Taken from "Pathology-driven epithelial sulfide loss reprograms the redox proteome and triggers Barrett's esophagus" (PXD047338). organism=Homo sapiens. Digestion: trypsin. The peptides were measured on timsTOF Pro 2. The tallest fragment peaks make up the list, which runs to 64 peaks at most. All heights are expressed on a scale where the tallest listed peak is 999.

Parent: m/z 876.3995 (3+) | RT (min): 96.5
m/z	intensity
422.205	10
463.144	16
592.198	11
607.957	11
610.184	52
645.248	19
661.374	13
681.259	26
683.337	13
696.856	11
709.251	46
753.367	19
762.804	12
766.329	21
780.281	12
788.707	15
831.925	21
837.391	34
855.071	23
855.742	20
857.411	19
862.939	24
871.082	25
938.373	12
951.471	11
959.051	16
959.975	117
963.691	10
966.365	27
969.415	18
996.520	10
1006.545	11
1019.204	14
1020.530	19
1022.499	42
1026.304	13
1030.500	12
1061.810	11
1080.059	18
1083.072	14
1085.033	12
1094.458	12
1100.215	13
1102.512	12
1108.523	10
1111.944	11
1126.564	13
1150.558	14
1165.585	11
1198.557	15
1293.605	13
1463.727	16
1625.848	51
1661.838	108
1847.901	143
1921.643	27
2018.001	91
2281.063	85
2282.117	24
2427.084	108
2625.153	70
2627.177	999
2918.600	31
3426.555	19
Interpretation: AEM[Oxidation]DM[Oxidation]VAWGVDLASVEQHINSHR
ID confidence: probable, 90%
Mods: oxidation on M3 and oxidation on M5
Calculated mass: 2626.1904 Da
Precursor error: -5.2 ppm
Share of listed intensity explained: 66%
Bonds covered: 7 of 22
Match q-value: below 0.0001
Source protein: Desmoplakin (DSP, P15924)
Residues: 200-222
Taxon: Homo sapiens
Measured neutral mass: 2626.177 Da
Assigned peaks: 463.144 = b4 | 610.184 = b5 | 645.248 = b6-CH4SO | 709.251 = b6 | 753.367 = y13^2 | 780.281 = b7 | 855.071 = parent-CH4SO^3 | 938.373 = a8 | 951.471 = y17-NH3^2 | 959.975 = y17^2 | 966.365 = b8 | 1102.512 = y9-NH3 | 1661.838 = y15 | 1847.901 = y16 | 2018.001 = y18 | 2427.084 = y21 | 2627.177 = parent